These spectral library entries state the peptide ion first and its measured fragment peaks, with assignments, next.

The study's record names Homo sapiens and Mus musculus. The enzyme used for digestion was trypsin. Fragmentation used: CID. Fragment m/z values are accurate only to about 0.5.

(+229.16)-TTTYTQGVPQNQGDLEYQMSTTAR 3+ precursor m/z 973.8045
390.07 <40>
448.21 <31> [y4]
491.31 <33>
492.13 <37>
524.02 <24>
532.44 <36>
533.23 <34>
535.27 <61> [y5]
541.19 <76>
640.28 <54>
666.24 <68> [y6]
750.20 <24>
766.43 <23>
775.12 <60> [b12²⁺]
794.66 <59>
797.34 <33> [b5]
860.71 <23>
865.20 <34>
882.31 <60>
910.68 <42>
911.45 <101>
912.21 <37>
919.78 <920> [y16²⁺]
920.45 <655>
921.37 <27>
921.99 <37>
925.46 <55> [b6]
933.29 <38>
936.60 <36>
937.97 <37>
941.81 <60>
951.08 <40>
956.15 <93>
957.42 <121> [y8]
961.78 <26>
962.60 <38>
982.21 <53>
982.97 <51>
998.57 <25>
1060.24 <24>
1062.40 <31>
1063.36 <32>
1080.22 <33>
1081.40 <1000> [b8]
1082.52 <467> [b8 isotope]
1086.36 <49> [y9]
1087.24 <28> [y9 isotope]
1128.20 <23>
1174.40 <56>
1193.15 <103> [b19²⁺]
1194.09 <34>
1199.36 <24>
1236.85 <23> [b20²⁺]
1245.34 <27>
1306.51 <28> [b10]
1319.48 <28>
1363.96 <86> [b23-H2O²⁺]
1364.69 <25>
1371.25 <37>
1372.51 <25>
1819.58 <23>
1838.81 <114> [y16]
1839.92 <82> [y16 isotope]
1840.94 <25>
ID confidence: 99%

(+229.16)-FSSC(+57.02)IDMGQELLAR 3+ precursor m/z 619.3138
229.08 <24> [y2-NH3]
246.08 <218> [y2]
356.09 <19>
359.16 <270> [y3]
360.23 <39> [y3 isotope]
365.18 <26> [y6²⁺]
367.30 <52>
376.11 <19>
377.00 <25>
393.63 <20>
412.70 <78>
459.26 <98> [y8²⁺]
470.27 <129> [b6²⁺]
472.14 <149> [y4]
473.20 <41> [y4 isotope]
489.79 <29>
516.76 <80> [y9²⁺]
526.50 <25>
535.80 <248> [b7²⁺]
551.17 <25> [b3]
555.30 <32>
564.29 <211> [b8²⁺ or y10-H2O²⁺]
573.09 <25>
573.85 <23>
601.25 <183> [y5]
602.47 <68>
604.30 <20>
607.53 <39>
610.26 <48>
613.46 <39>
628.06 <41>
628.75 <31>
683.55 <24>
684.44 <23>
693.08 <621> [b10²⁺]
711.25 <149> [b4]
712.40 <30>
729.31 <88> [y6]
730.42 <22> [y6 isotope]
735.29 <21>
737.39 <20>
740.33 <45>
741.18 <30>
749.51 <867> [b11²⁺]
751.32 <20>
769.25 <31>
786.72 <393>
796.69 <37>
797.52 <33>
806.05 <1000> [b12²⁺]
807.80 <24>
824.30 <94> [b5]
825.41 <27> [b5 isotope]
832.37 <25>
841.61 <518> [b13²⁺]
917.34 <61> [y8]
918.45 <20> [y8 isotope]
939.42 <246> [b6]
940.61 <59> [b6 isotope]
1032.34 <79> [y9]
1033.53 <40> [y9 isotope]
1070.41 <49> [b7]
1071.64 <18>
1127.38 <27> [b8]
ID confidence: 99%

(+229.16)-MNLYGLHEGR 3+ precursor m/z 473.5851
230.11 <74>
232.11 <50> [y2]
249.54 <103> [y4²⁺]
306.13 <27> [y5²⁺]
334.54 <55>
352.05 <29>
360.04 <29>
361.03 <106> [y3 or b1]
376.16 <67>
378.07 <26>
404.93 <30>
416.17 <39> [y7²⁺]
433.19 <43>
438.46 <23>
445.13 <23>
446.95 <30>
452.41 <22>
455.54 <84>
457.90 <96>
459.01 <66>
463.11 <107>
464.54 <88>
465.31 <22>
466.06 <51>
467.29 <121>
468.03 <46>
478.27 <53>
486.45 <31>
488.94 <37>
493.46 <31>
498.20 <189> [y4]
499.29 <22> [y4 isotope]
507.77 <57>
511.73 <85>
512.74 <23>
516.56 <30>
522.24 <35>
529.57 <46>
530.41 <84>
537.22 <22>
547.86 <112>
551.90 <35>
554.44 <116>
572.60 <43>
573.48 <22>
575.14 <31>
578.83 <1000>
588.31 <214> [b3]
589.66 <37>
593.95 <24>
594.67 <48>
611.23 <30> [y5]
613.23 <30>
631.17 <109>
632.35 <49>
638.45 <31>
668.30 <147> [y6]
669.32 <31> [y6 isotope]
751.30 <40> [b4]
789.08 <27>
790.10 <33>
808.33 <102> [b5]
921.46 <52> [b6]
922.61 <22> [b6 isotope]
ID confidence: 99%